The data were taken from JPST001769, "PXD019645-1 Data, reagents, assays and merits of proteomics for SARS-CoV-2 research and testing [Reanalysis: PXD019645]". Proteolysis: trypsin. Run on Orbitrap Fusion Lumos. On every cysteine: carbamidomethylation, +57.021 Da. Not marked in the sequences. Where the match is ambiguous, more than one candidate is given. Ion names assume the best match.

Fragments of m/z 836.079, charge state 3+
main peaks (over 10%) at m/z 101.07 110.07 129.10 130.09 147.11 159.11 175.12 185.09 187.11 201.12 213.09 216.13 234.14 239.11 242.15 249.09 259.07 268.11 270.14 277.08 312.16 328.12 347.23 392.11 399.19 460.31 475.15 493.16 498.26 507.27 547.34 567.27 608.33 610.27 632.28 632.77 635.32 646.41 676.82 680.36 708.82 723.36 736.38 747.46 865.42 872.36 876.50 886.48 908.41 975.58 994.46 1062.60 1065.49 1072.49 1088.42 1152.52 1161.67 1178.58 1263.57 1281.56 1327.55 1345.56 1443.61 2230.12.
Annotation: [(147.11, "y1 +K"), (234.14, "y2 +S"), (347.23, "y3 +L"), (460.31, "y4 +I"), (547.34, "y5 +S"), (646.41, "y6 +V"), (747.46, "y7 +T"), (876.50, "y8 +E"), (1062.60, "y10 +SV"), (1161.67, "y11 +V"), (886.48, "y16++"), (2230.12, "y20"), (277.08, "b2 +M[+15.9949]E"), (392.11, "b3 +D"), (493.16, "b4 +T"), (1088.42, "b9"), (1345.56, "b11 +KE"), (129.10, "y1-H2O"), (130.09, "y1-NH3"), (216.13, "y2-H2O"), (213.09, "b2-CH4SO"), (259.07, "b2-H2O"), (475.15, "b4-H2O"), (1152.52, "b10-CH4SO"), (1281.56, "b11-CH4SO"), (1327.55, "b11-H2O"), (249.09, "a2"), (159.11, "int VS-CO"), (187.11, "int VS"), (201.12, "int TV"), (239.11, "int HT"), (110.07, "H immonium")]
Match: M[+15.9949]EDTLEHTDKEVSVETVSILSK (prob. 0.99)
Mods: oxidation on M1 | Formula: C105H176N26O42S | Share of listed intensity explained: 60% | Observed mass: 2505.215 Da